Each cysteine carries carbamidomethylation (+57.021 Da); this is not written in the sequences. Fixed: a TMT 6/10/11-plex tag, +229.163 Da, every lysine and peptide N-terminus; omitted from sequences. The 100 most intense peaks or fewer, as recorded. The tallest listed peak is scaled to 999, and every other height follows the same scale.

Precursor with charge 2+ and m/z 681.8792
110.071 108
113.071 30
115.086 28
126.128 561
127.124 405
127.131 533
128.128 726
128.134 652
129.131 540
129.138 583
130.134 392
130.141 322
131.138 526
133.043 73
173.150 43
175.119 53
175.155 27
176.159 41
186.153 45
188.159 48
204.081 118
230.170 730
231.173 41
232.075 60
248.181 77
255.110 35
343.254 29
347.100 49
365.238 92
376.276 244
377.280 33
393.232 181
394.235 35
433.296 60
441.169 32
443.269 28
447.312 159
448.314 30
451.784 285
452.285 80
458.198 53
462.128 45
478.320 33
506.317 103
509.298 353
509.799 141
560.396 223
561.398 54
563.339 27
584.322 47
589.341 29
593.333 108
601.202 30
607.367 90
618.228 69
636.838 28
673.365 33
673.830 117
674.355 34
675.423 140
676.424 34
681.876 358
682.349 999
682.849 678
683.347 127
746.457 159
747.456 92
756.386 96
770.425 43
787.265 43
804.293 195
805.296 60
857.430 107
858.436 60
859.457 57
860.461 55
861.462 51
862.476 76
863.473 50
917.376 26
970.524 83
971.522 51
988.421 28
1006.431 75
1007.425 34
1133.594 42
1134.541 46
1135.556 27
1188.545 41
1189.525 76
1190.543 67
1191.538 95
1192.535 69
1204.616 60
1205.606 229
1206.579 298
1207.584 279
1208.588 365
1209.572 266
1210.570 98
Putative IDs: {"YLTYCGK": "99%"}
Modifications: only the fixed ones
Formula: C57[13C]8H101N11[15N]2O16S
Error: +1.4 ppm
Share of listed intensity explained: 51%
Source protein: Growth arrest-specific protein 1 (GAS1, P54826)
Organism: Homo sapiens
Observed mass: 1361.744 Da
Order taken from the database: none
Annotation:
m/z 126.128: reporter ion
m/z 127.124: reporter ion
m/z 127.131: reporter ion
m/z 128.128: reporter ion
m/z 128.134: reporter ion
m/z 129.131: reporter ion
m/z 129.138: reporter ion
m/z 130.134: reporter ion
m/z 130.141: reporter ion
m/z 131.138: reporter ion
m/z 133.043: imm. C(cam)
m/z 230.170: intact tag
m/z 231.173: intact tag M+1
m/z 365.238: a1
m/z 376.276: y1
m/z 377.280: y1 M+1
m/z 393.232: b1
m/z 394.235: b1 M+1
m/z 433.296: y2
m/z 478.320: a2
m/z 506.317: b2
m/z 593.333: y3
m/z 607.367: b3
m/z 673.365: parent-NH3++
m/z 681.876: parent++
m/z 756.386: y4
m/z 770.425: b4
m/z 857.430: y5
m/z 858.436: y5 M+1
m/z 970.524: y6
m/z 971.522: y6 M+1

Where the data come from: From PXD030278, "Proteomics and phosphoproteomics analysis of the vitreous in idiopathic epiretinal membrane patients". The sample analysed here came from Homo sapiens. Experimental condition: material: vitreous humor. The sample was digested using trypsin. The spectra come from Orbitrap Exploris 480, and fragmentation was by HCD.